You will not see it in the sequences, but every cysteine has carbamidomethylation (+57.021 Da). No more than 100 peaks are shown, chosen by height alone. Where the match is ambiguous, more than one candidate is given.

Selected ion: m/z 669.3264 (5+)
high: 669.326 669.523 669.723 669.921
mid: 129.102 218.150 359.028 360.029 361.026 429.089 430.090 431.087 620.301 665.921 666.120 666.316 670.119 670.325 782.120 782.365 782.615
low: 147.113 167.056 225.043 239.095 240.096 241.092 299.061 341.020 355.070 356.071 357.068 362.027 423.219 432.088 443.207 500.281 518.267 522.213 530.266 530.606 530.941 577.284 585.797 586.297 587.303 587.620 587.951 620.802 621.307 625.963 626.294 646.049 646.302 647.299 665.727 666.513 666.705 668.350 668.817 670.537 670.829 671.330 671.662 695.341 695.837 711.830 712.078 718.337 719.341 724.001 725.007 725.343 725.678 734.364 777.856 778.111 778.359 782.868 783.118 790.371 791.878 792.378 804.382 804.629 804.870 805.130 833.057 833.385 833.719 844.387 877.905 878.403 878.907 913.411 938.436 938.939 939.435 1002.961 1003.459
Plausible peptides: {"KGKADAGKEGNNPAEN(deam)GDAKTDQAQKAEGAGDAK": "near certain, 99%"}
PTMs: deamidation on N16; Elemental formula: C134H220N44O56; Theoretical neutral mass: 3341.5720 Da; Mass error: +7.1 ppm; Share of listed intensity explained: 57%; Bonds covered: 16 of 33; Protein: Non-histone chromosomal protein HMG-17 (HMGN2, P05204); Position in protein: 57-90; Stretches of unproven order: K1-D5, A6-N12, G17-D18, T21-D22, Q23-A24, E28-D32
Peak annotations:
129.102 y1-18
147.113 y1
218.150 y2
423.219 b13^3+
500.281 b5
530.266 y16^3+
577.284 b12-17^2+
585.797 b12^2+
586.297 b12^2+ iso1
587.620 y18^3+
587.951 y18^3+ iso1
625.963 y19^3+
626.294 y19^3+ iso1
647.299 y7
665.727 precursor-18^5+
665.921 precursor-17^5+
666.120 precursor-17^5+ iso1
666.316 precursor-17^5+ iso2
666.513 precursor-17^5+ iso3
669.326 precursor^5+
669.523 precursor^5+ iso1
669.723 precursor^5+ iso2
669.921 precursor^5+ iso3
695.341 y14^2+
695.837 y14^2+ iso1
718.337 y8
719.341 y8 iso1
724.001 b22^3+
725.007 y22^3+
725.343 y22^3+ iso1
725.678 y22^3+ iso2
734.364 b15^2+
790.371 b24^3+
791.878 b16^2+
792.378 b16^2+ iso1
833.057 b25^3+
833.385 b25^3+ iso1
833.719 b25^3+ iso2
877.905 b18^2+
878.403 b18^2+ iso1
878.907 b18^2+ iso2
913.411 b19^2+
938.436 y19^2+
938.939 y19^2+ iso1
939.435 y19^2+ iso2
1002.961 y20^2+
1003.459 y20^2+ iso1

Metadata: The sample material stems from Homo sapiens. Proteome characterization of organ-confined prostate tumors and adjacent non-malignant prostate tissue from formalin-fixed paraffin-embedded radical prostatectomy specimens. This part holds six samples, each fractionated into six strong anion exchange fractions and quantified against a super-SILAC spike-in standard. Sample conditions: material: prostate tissue, FFPE radical prostatectomy; extract: whole cell protein extract, FASP digest; method: super-SILAC spike-in, SAX fractionation, Q Exactive. Cleavage enzyme: trypsin. Precursor fragmentation: HCD.